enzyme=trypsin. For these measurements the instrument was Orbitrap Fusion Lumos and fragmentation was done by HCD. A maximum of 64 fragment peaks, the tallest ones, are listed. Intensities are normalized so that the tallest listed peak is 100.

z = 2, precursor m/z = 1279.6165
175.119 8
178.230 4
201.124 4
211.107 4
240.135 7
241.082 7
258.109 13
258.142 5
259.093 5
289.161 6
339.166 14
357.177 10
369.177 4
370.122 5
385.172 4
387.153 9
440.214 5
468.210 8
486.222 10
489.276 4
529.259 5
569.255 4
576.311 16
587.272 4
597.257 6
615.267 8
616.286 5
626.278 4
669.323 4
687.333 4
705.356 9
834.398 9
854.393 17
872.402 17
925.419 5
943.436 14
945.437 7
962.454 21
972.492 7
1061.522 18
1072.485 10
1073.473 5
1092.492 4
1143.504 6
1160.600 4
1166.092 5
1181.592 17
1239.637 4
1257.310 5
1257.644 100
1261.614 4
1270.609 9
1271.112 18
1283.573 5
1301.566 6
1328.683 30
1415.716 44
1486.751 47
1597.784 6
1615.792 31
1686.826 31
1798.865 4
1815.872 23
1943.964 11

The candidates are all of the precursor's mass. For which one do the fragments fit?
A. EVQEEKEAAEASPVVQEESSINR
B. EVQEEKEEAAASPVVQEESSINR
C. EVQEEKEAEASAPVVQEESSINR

Choose C, EVQEEKEAEASAPVVQEESSINR. b and y ions with a match: 23 for A, 23 for B and 25 for C.

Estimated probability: 99%
Peak labels: 175.119 y1+, 289.161 y2+, 489.276 y4+, 576.311 y5+, 705.356 y6+, 834.398 y7+, 962.454 y8+, 1061.522 y9+, 1160.600 y10+, 1257.644 y11+, 1328.683 y12+, 1415.716 y13+, 1486.751 y14+, 1615.792 y15+, 1686.826 y16+, 1815.872 y17+, 1943.964 y18+, 972.492 y18++, 357.177 b3+, 486.222 b4+, 615.267 b5+, 872.402 b7+, 943.436 b8+, 1072.485 b9+, 1143.504 b10+, 945.437 y8-NH3+, 1239.637 y11-H2O+, 1597.784 y15-H2O+, 1798.865 y17-NH3+, 211.107 b2-H2O+, 339.166 b3-H2O+, 468.210 b4-H2O+, 597.257 b5-H2O+, 854.393 b7-H2O+, 925.419 b8-H2O+, 1283.573 b12-H2O+, 201.124 a2+, 1270.609 prec-H2O++, 1271.112 prec-NH3++, 241.082 int(EE-H2O), 258.109 int(QE), 259.093 int(EE), 387.153 int(QEE)